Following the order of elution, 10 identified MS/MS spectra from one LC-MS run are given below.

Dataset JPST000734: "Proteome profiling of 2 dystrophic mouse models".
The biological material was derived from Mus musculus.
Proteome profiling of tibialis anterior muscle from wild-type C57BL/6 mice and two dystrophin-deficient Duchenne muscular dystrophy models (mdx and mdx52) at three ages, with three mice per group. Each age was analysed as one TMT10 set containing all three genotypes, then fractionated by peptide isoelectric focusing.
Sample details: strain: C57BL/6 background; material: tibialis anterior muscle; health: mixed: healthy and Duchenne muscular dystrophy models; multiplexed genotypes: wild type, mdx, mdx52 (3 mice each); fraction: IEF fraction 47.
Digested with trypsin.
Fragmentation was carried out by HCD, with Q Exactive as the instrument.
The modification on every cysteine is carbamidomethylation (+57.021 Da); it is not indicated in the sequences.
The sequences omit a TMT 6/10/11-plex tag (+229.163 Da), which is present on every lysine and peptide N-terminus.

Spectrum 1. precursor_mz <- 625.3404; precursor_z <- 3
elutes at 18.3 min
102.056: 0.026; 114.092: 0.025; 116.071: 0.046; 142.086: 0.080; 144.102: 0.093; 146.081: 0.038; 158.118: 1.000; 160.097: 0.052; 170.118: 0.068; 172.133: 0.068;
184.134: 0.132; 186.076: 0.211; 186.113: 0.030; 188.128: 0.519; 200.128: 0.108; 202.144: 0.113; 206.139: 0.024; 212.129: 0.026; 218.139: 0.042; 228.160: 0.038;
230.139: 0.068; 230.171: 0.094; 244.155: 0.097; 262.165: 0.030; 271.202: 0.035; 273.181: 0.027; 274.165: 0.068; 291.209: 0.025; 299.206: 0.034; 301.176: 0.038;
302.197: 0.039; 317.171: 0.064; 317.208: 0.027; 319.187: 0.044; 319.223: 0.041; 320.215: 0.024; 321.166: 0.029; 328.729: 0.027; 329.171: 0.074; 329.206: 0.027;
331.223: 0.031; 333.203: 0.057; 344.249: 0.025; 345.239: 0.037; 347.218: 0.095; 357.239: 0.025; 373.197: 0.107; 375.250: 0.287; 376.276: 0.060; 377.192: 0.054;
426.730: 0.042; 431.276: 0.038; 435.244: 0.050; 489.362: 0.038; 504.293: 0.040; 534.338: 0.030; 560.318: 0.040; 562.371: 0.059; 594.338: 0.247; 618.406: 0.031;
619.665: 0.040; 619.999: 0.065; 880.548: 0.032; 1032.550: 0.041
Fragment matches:
- 102.056: immonium E
- 230.171: cleaved tag
- 320.215: b3++
- 376.276: y1+
- 426.730: b5-NH3++
- 435.244: b5++
- 489.362: y2+
- 618.406: y3+
- 619.665: precursor-NH3+++
- 619.999: precursor-NH3+++ isotope
Interpretation: RPRDDEEEELK
Posterior probability: 0.90
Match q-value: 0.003 | Source protein: Beta-catenin-like protein 1 (Ctnnbl1, Q9CWL8) | Protein's organism: Mus musculus | Measured neutral mass: 1872.999 Da

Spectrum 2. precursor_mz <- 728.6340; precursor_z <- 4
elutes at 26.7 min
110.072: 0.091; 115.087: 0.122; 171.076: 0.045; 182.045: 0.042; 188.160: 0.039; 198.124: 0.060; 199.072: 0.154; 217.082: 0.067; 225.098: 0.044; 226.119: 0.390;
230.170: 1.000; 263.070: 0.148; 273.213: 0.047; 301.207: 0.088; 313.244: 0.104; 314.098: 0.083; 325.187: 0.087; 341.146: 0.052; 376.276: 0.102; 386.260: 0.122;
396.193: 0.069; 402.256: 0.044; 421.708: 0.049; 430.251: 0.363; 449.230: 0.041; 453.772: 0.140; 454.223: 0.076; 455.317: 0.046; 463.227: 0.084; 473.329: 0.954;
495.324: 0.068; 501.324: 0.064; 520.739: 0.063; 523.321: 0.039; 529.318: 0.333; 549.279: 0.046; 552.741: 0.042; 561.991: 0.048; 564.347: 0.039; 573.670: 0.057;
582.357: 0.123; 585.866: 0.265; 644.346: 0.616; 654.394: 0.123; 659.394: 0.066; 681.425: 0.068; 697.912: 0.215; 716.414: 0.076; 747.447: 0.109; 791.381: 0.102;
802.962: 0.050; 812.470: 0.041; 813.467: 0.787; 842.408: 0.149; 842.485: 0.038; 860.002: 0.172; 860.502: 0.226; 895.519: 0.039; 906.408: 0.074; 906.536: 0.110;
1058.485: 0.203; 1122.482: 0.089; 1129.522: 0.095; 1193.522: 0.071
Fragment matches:
- 110.072: immonium H
- 198.124: int PQ-CO
- 199.072: int DT-H2O
- 217.082: int DT
- 225.098: int SH
- 226.119: int PQ
- 230.170: cleaved tag
- 263.070: int DM[Oxidation]
- 273.213: a1+
- 301.207: b1+
- 325.187: int PQV
- 341.146: int PGGE
- 376.276: y1+
- 402.256: a2+
- 430.251: b2+
- 455.317: y2-H2O+
- 473.329: y2+
- 495.324: int HK
- 501.324: a3+
- 529.318: b3+
- 549.279: int PQVSH
- 564.347: int SHK-H2O
- 573.670: y12+++
- 582.357: int SHK
- 585.866: y7++
- 644.346: b4+
- 654.394: y8++
- 659.394: y4+
- 681.425: int VSHK
- 697.912: y9++
- 716.414: y5+
- 747.447: y10++
- 791.381: b5+
- 802.962: y11-NH3++
- 813.467: y6+
- 842.408: b6-CH4SO+
- 860.002: y12++
- 860.502: y12++ isotope
- 895.519: y13++
- 906.408: b6+
- 906.536: int PQVSHK
- 1058.485: b8-CH4SO+
- 1122.482: b8+
- 1129.522: b9-CH4SO+
- 1193.522: b9+
Interpretation: AEVDM[Oxidation]DTDAPQVSHKPGGEPK
Posterior probability: 0.99
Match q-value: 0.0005 | Source protein: Cytoplasmic dynein 1 heavy chain 1 (Dync1h1, Q9JHU4) | Protein's organism: Mus musculus | Measured neutral mass: 2910.507 Da

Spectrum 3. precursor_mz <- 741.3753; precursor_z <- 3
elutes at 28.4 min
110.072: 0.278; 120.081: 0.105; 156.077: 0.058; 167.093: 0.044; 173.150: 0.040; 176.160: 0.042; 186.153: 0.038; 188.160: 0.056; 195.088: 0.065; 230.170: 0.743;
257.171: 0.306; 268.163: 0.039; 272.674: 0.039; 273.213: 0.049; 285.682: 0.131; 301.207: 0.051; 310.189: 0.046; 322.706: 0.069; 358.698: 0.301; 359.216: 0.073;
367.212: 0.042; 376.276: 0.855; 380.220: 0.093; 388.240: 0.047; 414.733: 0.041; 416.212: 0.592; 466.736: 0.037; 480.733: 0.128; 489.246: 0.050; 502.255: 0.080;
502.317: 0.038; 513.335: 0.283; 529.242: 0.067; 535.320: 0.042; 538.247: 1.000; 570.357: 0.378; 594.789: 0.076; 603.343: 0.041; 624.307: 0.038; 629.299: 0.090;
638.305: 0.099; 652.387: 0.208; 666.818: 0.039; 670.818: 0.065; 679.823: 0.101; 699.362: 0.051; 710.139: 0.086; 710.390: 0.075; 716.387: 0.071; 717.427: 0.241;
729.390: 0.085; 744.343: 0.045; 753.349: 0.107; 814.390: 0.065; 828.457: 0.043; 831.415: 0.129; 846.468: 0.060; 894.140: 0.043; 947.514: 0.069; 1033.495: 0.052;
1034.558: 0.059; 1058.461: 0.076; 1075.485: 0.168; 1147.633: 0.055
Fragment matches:
- 110.072: immonium H
- 120.081: immonium F
- 167.093: int GH-CO
- 195.088: int GH
- 230.170: cleaved tag
- 257.171: y2++
- 272.674: b3++
- 273.213: a1+
- 285.682: y3++
- 301.207: b1+
- 358.698: b5++
- 359.216: y4++
- 376.276: y1+
- 388.240: b2+
- 414.733: y5-H2O++
- 416.212: b6++
- 480.733: b7++
- 513.335: y2+
- 529.242: b8-H2O++
- 538.247: b8++
- 570.357: y3+
- 594.789: b9++
- 629.299: b10-H2O++
- 638.305: b10++
- 679.823: b11-H2O++
- 699.362: b5-NH3+
- 716.387: b5+
- 717.427: y4+
- 744.343: b12-H2O++
- 753.349: b12++
- 814.390: b6-NH3+
- 828.457: y5-H2O+
- 831.415: b6+
- 846.468: y5+
- 947.514: y6+
- 1058.461: b8-NH3+
- 1075.485: b8+
- 1147.633: y8+
Interpretation: ASRGDDEDISTEFGHK
Posterior probability: 0.99
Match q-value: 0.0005 | Source protein: Histidine-rich calcium-binding protein (Hrc, Q9WVE4) | Protein's organism: Mus musculus | Measured neutral mass: 2221.104 Da

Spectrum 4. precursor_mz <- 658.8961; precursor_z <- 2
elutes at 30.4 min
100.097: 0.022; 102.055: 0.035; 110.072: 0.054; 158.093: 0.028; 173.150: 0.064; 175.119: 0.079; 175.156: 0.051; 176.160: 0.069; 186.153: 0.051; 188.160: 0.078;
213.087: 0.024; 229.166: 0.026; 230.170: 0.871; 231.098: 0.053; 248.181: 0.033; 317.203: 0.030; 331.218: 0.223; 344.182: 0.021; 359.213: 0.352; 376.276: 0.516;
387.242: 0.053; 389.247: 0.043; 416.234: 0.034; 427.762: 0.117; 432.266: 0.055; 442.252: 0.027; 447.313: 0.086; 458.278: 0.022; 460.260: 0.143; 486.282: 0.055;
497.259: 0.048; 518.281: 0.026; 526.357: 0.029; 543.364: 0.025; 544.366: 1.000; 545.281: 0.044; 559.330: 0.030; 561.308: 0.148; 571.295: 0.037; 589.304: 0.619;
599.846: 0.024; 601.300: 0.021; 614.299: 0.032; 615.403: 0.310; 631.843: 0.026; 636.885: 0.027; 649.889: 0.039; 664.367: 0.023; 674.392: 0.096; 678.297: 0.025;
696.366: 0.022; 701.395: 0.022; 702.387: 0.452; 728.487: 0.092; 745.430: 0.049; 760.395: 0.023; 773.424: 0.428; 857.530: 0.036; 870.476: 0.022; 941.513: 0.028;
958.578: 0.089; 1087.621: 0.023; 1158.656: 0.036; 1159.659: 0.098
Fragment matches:
- 102.055: immonium E
- 213.087: int TE-H2O
- 230.170: cleaved tag
- 231.098: int TE
- 331.218: a1+
- 344.182: int TEL
- 359.213: b1+
- 376.276: y1+
- 432.266: a2+
- 442.252: b2-H2O+
- 447.313: y2+
- 460.260: b2+
- 526.357: y3-H2O+
- 544.366: y3+
- 561.308: a3+
- 571.295: b3-H2O+
- 589.304: b3+
- 615.403: y4+
- 649.889: precursor-H2O++
- 674.392: a4+
- 702.387: b4+
- 728.487: y5+
- 745.430: a5+
- 773.424: b5+
- 857.530: y6+
- 870.476: b6+
- 941.513: b7+
- 958.578: y7+
Interpretation: ETELAPAK
Posterior probability: 0.99
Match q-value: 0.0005 | Source protein: Microtubule-associated protein 4 (Map4, P27546) | Protein's organism: Mus musculus | Measured neutral mass: 1315.778 Da

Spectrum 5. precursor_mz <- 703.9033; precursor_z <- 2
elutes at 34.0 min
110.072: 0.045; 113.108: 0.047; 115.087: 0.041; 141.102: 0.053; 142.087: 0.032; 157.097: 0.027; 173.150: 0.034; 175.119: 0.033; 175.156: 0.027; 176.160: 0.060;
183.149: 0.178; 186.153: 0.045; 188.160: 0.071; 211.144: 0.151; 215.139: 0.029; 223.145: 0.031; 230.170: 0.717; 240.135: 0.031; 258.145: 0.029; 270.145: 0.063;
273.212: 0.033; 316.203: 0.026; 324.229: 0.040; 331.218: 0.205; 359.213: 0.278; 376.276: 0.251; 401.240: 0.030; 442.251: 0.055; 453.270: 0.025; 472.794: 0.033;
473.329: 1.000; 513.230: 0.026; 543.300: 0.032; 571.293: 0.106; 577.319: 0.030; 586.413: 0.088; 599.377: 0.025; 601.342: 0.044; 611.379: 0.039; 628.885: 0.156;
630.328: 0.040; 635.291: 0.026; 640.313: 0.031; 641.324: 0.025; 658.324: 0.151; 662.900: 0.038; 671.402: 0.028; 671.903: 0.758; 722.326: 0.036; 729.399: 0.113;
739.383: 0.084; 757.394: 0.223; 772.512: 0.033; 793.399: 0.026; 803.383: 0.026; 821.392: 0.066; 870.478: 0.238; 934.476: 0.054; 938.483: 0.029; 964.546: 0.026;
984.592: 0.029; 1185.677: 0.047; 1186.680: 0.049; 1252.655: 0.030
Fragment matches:
- 230.170: cleaved tag
- 331.218: a1+
- 359.213: b1+
- 376.276: y1+
- 442.251: b2-CH4SO+
- 473.329: y2+
- 571.293: b3-CH4SO+
- 586.413: y3+
- 635.291: b3+
- 658.324: b4-CH4SO+
- 671.903: precursor-CH4SO++
- 722.326: b4+
- 757.394: b5-CH4SO+
- 772.512: y5+
- 793.399: a5+
- 803.383: b5-H2O+
- 821.392: b5+
- 870.478: b6-CH4SO+
- 934.476: b6+
- 984.592: y7-CH4SO+
Interpretation: EM[Oxidation]ESVIPK
Posterior probability: 0.99
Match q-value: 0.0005 | Source protein: Oxysterol-binding protein-related protein 1 (Osbpl1a, Q91XL9) | Protein's organism: Mus musculus | Measured neutral mass: 1405.792 Da

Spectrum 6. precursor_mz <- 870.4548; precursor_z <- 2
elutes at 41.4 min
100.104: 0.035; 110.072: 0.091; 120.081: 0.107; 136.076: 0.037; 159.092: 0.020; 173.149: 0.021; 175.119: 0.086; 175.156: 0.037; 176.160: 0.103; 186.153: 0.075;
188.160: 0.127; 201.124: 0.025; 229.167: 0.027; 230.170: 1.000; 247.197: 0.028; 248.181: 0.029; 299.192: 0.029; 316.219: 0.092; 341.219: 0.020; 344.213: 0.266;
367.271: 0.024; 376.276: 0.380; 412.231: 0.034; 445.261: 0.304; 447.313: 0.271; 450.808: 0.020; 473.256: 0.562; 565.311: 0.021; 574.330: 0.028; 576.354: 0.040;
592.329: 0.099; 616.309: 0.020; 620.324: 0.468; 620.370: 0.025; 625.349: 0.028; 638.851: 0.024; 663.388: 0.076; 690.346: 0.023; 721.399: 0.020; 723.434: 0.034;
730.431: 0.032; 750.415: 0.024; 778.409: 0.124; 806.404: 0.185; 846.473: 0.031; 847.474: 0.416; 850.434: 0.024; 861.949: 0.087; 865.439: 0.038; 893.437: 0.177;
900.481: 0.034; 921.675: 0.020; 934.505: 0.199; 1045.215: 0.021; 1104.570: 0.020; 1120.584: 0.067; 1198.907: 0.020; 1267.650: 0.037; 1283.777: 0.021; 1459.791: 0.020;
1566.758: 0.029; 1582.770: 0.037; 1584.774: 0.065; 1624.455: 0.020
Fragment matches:
- 120.081: immonium F
- 159.092: immonium W
- 230.170: cleaved tag
- 316.219: a1+
- 344.213: b1+
- 376.276: y1+
- 445.261: a2+
- 447.313: y2+
- 473.256: b2+
- 576.354: y3+
- 592.329: a3+
- 620.324: b3+
- 663.388: y4+
- 750.415: y5+
- 778.409: a4+
- 806.404: b4+
- 847.474: y6+
- 861.949: precursor-NH3++
- 865.439: a5+
- 893.437: b5+
- 934.505: y7+
- 1120.584: y8+
- 1267.650: y9+
Interpretation: NEFWSPSSEAK
Posterior probability: 0.99
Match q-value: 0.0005 | Source protein: Rho GTPase-activating protein 25 (Arhgap25, Q8BYW1) | Protein's organism: Mus musculus | Measured neutral mass: 1738.895 Da

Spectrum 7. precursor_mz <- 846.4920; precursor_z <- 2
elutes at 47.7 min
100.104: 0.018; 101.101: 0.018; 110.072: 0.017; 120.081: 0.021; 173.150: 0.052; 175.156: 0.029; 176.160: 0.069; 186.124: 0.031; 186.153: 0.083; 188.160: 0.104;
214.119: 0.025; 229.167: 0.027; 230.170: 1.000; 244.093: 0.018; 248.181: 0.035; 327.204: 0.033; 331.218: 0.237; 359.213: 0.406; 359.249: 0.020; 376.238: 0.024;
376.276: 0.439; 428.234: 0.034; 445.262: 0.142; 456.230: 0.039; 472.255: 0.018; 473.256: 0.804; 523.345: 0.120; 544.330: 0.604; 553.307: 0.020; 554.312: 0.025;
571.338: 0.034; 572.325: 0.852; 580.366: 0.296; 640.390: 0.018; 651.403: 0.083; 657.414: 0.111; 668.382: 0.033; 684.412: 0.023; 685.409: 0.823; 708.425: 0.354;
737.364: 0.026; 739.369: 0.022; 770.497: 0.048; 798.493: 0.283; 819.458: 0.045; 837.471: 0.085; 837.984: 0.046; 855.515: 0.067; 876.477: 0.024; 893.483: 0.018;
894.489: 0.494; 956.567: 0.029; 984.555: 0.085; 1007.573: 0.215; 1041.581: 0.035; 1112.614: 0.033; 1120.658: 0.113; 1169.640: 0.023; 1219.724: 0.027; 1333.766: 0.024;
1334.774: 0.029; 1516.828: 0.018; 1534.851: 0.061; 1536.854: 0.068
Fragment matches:
- 120.081: immonium F
- 186.124: int NV-CO
- 214.119: int NV
- 230.170: cleaved tag
- 244.093: int GEG
- 327.204: int NVL
- 331.218: a1+
- 359.213: b1+
- 359.249: y1-NH3+
- 376.276: y1+
- 445.262: a2+
- 456.230: b2-NH3+
- 473.256: b2+
- 523.345: y2+
- 544.330: a3+
- 554.312: b3-H2O+
- 572.325: b3+
- 580.366: y3+
- 651.403: y4+
- 657.414: a4+
- 668.382: b4-NH3+
- 685.409: b4+
- 708.425: y5+
- 770.497: a5+
- 798.493: b5+
- 819.458: y6-H2O+
- 837.471: y6+
- 837.984: precursor-NH3++
- 855.515: b6+
- 876.477: y7-H2O+
- 894.489: y7+
- 956.567: a7+
- 984.555: b7+
- 1007.573: y8+
- 1041.581: b8+
- 1112.614: b9+
- 1120.658: y9+
- 1169.640: b10+
- 1219.724: y10+
- 1333.766: y11+
- 1334.774: y11+ isotope
Interpretation: ENVLIGEGAGFK
Posterior probability: 0.99
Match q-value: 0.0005 | Source protein: Medium-chain specific acyl-CoA dehydrogenase, mitochondrial (Acadm, P45952) | Protein's organism: Mus musculus | Measured neutral mass: 1690.969 Da

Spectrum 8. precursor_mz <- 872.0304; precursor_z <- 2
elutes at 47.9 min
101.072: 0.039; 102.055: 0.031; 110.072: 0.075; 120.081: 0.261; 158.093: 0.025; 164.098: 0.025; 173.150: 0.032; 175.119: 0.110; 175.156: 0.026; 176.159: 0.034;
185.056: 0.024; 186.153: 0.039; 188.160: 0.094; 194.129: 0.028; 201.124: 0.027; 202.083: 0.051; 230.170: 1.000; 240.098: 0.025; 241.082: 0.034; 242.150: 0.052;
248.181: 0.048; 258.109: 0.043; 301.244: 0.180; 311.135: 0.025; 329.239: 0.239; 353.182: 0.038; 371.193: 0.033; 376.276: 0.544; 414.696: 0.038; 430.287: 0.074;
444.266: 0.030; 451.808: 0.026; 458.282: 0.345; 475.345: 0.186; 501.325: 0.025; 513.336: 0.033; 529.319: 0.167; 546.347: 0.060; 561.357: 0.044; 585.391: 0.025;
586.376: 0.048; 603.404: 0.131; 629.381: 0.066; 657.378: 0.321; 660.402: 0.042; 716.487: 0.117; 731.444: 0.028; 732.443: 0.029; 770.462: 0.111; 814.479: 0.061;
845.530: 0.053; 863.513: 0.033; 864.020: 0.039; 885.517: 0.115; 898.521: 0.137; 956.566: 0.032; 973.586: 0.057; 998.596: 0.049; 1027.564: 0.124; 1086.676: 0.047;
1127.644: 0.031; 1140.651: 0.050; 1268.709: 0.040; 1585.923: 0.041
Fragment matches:
- 101.072: immonium Q
- 102.055: immonium E
- 230.170: cleaved tag
- 240.098: int QE-H2O
- 242.150: int QL
- 258.109: int QE
- 301.244: a1+
- 329.239: b1+
- 353.182: int LQE-H2O
- 371.193: int LQE
- 376.276: y1+
- 430.287: a2+
- 458.282: b2+
- 475.345: y2+
- 501.325: a3+
- 529.319: b3+
- 585.391: y3-H2O+
- 586.376: y3-NH3+
- 603.404: y3+
- 629.381: a4+
- 657.378: b4+
- 716.487: y4+
- 770.462: b5+
- 845.530: y5+
- 863.513: precursor-NH3++
- 864.020: precursor-NH3++ isotope
- 898.521: b6+
- 956.566: y6-NH3+
- 973.586: y6+
- 1027.564: b7+
- 1086.676: y7+
- 1140.651: b8+
- 1268.709: b9+
Interpretation: VEAQLQELQVK
Posterior probability: 0.99
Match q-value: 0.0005 | Source protein: Myosin-9 (Myh9, Q8VDD5) | Protein's organism: Mus musculus | Measured neutral mass: 1742.046 Da

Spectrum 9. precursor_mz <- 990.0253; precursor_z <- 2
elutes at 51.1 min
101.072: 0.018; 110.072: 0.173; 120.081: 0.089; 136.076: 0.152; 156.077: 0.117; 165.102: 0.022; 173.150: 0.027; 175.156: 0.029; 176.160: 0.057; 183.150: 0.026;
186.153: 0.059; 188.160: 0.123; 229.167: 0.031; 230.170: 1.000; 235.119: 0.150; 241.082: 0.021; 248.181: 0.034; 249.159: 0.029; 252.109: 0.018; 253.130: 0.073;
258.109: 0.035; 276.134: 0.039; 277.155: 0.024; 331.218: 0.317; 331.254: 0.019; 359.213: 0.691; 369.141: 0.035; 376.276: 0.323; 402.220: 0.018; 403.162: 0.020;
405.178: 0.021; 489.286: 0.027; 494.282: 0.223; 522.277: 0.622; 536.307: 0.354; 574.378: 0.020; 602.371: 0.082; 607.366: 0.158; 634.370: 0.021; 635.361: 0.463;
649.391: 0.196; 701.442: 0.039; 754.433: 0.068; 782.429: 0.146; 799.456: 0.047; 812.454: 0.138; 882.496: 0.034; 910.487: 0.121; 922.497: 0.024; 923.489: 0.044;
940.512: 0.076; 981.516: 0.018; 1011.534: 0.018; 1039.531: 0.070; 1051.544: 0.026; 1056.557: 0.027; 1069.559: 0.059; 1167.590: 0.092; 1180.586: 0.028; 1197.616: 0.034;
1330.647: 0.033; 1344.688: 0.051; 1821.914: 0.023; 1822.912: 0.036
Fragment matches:
- 101.072: immonium Q
- 120.081: immonium F
- 136.076: immonium Y
- 230.170: cleaved tag
- 249.159: int YL-CO
- 258.109: int QE
- 276.134: int FQ
- 277.155: int YL
- 331.218: a1+
- 359.213: b1+
- 376.276: y1+
- 405.178: int FQE
- 494.282: a2+
- 522.277: b2+
- 536.307: y2+
- 607.366: a3+
- 635.361: b3+
- 649.391: y3+
- 754.433: a4+
- 782.429: b4+
- 812.454: y4+
- 882.496: a5+
- 910.487: b5+
- 923.489: y5-NH3+
- 940.512: y5+
- 981.516: precursor-NH3++
- 1011.534: a6+
- 1039.531: b6+
- 1051.544: y6-H2O+
- 1069.559: y6+
- 1167.590: b7+
- 1180.586: y7-NH3+
- 1197.616: y7+
- 1330.647: b8+
- 1344.688: y8+
Interpretation: EYLFQEQYLCK
Posterior probability: 0.99
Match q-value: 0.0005 | Source protein: Selenocysteine-specific elongation factor (Eefsec, Q9JHW4) | Protein's organism: Mus musculus | Measured neutral mass: 1978.036 Da

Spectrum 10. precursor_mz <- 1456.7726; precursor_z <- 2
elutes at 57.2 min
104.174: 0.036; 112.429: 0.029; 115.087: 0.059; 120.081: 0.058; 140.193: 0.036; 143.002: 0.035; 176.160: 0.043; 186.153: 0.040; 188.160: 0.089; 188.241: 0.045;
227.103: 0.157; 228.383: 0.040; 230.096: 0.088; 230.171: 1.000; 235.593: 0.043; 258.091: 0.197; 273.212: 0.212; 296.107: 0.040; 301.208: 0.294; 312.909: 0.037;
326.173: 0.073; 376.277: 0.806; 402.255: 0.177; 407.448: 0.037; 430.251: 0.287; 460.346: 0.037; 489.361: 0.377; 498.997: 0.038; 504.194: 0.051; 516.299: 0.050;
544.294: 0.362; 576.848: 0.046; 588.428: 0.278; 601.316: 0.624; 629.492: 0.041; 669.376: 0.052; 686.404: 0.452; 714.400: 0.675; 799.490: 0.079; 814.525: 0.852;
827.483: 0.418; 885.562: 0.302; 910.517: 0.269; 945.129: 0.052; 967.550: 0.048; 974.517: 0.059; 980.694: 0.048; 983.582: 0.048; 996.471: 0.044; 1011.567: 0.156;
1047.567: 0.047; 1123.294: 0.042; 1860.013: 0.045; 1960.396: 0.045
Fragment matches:
- 120.081: immonium F
- 227.103: int PE
- 230.096: int PC-CO
- 230.171: cleaved tag
- 258.091: int PC
- 273.212: a1+
- 301.208: b1+
- 326.173: int PEV
- 376.277: y1+
- 402.255: a2+
- 430.251: b2+
- 489.361: y2+
- 516.299: a3+
- 544.294: b3+
- 588.428: y3+
- 601.316: b4+
- 686.404: a5+
- 714.400: b5+
- 799.490: a6+
- 814.525: y5+
- 827.483: b6+
- 885.562: y6+
- 910.517: b7-CH4SO+
- 974.517: b7+
- 1011.567: b8-CH4SO+
Interpretation: AENGLLM[Oxidation]TPCYTANFVAPEVLK
Posterior probability: 0.99
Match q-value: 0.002 | Measured neutral mass: 2911.531 Da